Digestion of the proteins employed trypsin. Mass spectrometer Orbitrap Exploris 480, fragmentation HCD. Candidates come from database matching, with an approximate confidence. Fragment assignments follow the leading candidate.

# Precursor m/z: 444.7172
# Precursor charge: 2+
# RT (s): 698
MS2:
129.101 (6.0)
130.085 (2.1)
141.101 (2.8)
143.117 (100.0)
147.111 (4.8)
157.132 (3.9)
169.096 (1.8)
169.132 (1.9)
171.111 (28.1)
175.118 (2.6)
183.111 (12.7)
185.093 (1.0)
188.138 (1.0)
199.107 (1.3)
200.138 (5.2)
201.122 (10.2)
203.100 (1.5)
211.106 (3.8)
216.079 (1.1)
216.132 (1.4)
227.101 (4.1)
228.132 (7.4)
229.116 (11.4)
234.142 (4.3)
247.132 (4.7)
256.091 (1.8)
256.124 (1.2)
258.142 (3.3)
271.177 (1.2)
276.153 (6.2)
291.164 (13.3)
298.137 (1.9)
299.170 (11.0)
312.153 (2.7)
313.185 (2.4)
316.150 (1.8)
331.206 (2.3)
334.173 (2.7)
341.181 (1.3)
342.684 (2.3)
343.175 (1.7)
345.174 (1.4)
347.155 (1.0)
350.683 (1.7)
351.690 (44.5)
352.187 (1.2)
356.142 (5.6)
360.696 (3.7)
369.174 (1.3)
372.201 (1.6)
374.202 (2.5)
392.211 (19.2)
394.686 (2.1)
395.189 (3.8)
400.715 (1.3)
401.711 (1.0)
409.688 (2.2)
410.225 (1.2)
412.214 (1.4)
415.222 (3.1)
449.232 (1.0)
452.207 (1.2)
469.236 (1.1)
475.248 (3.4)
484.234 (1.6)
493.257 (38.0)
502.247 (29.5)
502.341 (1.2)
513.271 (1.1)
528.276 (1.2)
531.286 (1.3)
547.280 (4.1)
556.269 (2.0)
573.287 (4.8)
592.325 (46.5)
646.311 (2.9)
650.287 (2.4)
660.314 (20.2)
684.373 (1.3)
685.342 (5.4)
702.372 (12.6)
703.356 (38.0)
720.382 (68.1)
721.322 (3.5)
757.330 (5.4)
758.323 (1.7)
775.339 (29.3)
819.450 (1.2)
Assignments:
502.25	y4+
775.34	y7+
660.31	y6+
229.12	b2+
201.12	a2+
276.15	y2+
129.10	y1-H2O+
757.33	y7-H2O+
147.11	y1+
573.29	y5+
211.11	b2-H2O+
258.14	y2-H2O+
130.09	y1-NH3+
298.14	b3-H2O+
316.15	b3+
484.23	b5+
369.17	b4-H2O+
Likeliest peptide: IDSAPEEK (prob. 0.99)
Precursor error: -4.2 ppm
Intensity explained: 20%
Bonds covered: 7 of 7
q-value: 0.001